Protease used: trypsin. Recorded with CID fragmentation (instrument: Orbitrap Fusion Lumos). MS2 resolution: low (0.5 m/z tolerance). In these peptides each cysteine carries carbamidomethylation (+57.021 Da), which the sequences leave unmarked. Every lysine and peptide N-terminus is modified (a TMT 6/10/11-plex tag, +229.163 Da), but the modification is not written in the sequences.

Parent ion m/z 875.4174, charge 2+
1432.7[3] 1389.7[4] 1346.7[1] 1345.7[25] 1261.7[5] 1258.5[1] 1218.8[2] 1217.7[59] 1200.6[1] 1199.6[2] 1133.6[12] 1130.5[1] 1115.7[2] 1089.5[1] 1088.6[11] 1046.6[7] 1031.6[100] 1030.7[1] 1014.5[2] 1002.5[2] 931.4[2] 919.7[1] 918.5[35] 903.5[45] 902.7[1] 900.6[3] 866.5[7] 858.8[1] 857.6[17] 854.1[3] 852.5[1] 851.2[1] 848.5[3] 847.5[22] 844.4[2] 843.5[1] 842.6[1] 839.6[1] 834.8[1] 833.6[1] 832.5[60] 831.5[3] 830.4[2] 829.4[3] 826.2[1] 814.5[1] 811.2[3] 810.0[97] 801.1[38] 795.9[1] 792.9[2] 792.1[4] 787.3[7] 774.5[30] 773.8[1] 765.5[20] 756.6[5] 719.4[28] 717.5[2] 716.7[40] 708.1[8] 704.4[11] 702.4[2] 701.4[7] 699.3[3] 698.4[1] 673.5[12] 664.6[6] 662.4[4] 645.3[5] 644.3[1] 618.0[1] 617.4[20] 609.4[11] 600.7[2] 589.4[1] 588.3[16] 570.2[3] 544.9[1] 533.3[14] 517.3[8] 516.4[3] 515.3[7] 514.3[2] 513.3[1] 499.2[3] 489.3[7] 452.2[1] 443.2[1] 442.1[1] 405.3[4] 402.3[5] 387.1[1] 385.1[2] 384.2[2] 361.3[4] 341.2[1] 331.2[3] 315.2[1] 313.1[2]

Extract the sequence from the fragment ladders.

The precursor m/z of 875.4174 at charge 2+ translates to a neutral mass of 1748.820 Da.

y series, reading in from the C-terminus, initial value water plus a proton (19.018):
y ion 405.3: +386.3 = a gap, not read here
y ion 533.3: +128.0 = Q
y ion 662.4: +129.1 = E
y ion 719.4: +57.0 = G
y ion 847.5: +128.1 = Q
y ion 918.5: +71.0 = A
y ion 1046.6: +128.1 = Q
y ion 1133.6: +87.0 = S
y ion 1261.7: +128.1 = Q
y ion 1389.7: +128.0 = Q
MH+ minus the last y ion: 360.1 = M with the terminal +229.16

The b-ion series, read from the N-terminus, with a start of 1.007 (one proton):
b1 361.3: +360.3 = M with the terminal +229.16
b2 489.3: +128.0 = Q
b3 617.4: +128.1 = Q
b4 704.4: +87.0 = S
b5 832.5: +128.1 = Q
b6 903.5: +71.0 = A
b7 1031.6: +128.1 = Q
b8 1088.6: +57.0 = G
b9 1217.7: +129.1 = E
b10 1345.7: +128.0 = Q
b11 1432.7: +87.0 = S
Beyond the last b ion, up to the whole peptide (MH+, less water): 299.1 = a gap that could be L/I + W

What the steps support is MQQSQAQGEQS(299.1 Da); they leave the rest open.

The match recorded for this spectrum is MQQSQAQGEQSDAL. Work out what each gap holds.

299.1 = DAL (calculated 299.148)
The whole peptide comes to 1748.820 Da, against 1748.820 measured.

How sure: high
Annotation: b7 (1031.6); b5 (832.5); b9 (1217.7); b6 (903.5); y9 (918.5); y7 (719.4); b10 (1345.7); y8 (847.5); b3 (617.4); y5 (533.3); y11 (1133.6); b4 (704.4); b8 (1088.6); y10 (1046.6); y7-H2O (701.4); b2 (489.3); y5-H2O (515.3); prec-H2O 2+ (866.5); y12 (1261.7); y6-NH3 (645.3); y4 (405.3); b1 (361.3); y13 (1389.7); y6 (662.4); b11 (1432.7); y8-H2O (829.4); y9-H2O (900.6); y8 M+1 (848.5); b9 M+1 (1218.8); b10 M+1 (1346.7); b5 M+1 (833.6); b8 M+1 (1089.5); y9 M+1 (919.7)